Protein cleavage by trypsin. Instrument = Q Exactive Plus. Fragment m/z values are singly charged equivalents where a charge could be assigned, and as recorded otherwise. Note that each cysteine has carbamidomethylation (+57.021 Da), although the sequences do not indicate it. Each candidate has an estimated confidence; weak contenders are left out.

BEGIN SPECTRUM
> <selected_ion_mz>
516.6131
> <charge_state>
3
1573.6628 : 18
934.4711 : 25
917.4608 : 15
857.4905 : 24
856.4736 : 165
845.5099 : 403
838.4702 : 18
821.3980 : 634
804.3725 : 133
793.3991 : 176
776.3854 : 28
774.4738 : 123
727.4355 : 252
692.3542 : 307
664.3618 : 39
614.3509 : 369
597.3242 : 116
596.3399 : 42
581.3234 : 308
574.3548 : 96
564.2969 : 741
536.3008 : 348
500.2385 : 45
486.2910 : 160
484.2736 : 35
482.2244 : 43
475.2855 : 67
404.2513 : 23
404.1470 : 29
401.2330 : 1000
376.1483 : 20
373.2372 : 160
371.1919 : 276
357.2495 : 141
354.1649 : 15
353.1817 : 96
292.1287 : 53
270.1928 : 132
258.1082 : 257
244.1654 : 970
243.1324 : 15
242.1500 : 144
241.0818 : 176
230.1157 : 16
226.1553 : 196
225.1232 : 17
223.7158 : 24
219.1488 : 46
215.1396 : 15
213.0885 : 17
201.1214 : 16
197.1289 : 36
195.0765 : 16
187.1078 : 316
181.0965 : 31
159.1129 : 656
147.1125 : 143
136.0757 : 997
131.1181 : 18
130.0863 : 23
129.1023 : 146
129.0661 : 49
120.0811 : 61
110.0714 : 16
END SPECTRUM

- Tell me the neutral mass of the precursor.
  Taking the proton mass 1.00728 off the m/z and then multiplying by 3 gives 1546.817 Da.

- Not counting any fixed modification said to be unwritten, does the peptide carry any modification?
  No, none to report.

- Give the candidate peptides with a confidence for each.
  RLMYQELQELPK - 99%

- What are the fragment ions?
  y1-18 at 129.1023, y1-17 at 130.0863, imm Y at 136.0757, y1 at 147.1125, b3^2 at 201.1214, internal EL-28 at 215.1396, internal EL-18 at 225.1232, y2-18 at 226.1553, internal QE-28 at 230.1157, internal LQ at 242.1500, internal EL at 243.1324, y2 at 244.1654, internal QE at 258.1082, b2 at 270.1928, internal YQ at 292.1287, internal QEL-18 at 353.1817, y3 at 357.2495, internal QEL at 371.1919, a3 at 373.2372, b3 at 401.2330, internal LQEL at 484.2736, y4 at 486.2910, internal ELQE at 500.2385, a4 at 536.3008, b4 at 564.2969, y5-18 at 596.3399, y5-17 at 597.3242, y5 at 614.3509, a5 at 664.3618, b5 at 692.3542, y6 at 727.4355, a6 at 793.3991, b6-17 at 804.3725, b6 at 821.3980, y7-18 at 838.4702, y7 at 856.4736, b7-17 at 917.4608

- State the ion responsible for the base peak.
  m/z 401.2330 is b3: the first 3 residues (RLM), charge 1+.

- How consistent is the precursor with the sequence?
  Theory gives m/z 516.6132; the error is then -0.2 ppm.

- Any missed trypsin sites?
  Yes: after R1 (1 in all).

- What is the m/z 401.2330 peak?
  m/z 401.2330 is identified as b3, representing the first 3 residues (RLM), charge 1+.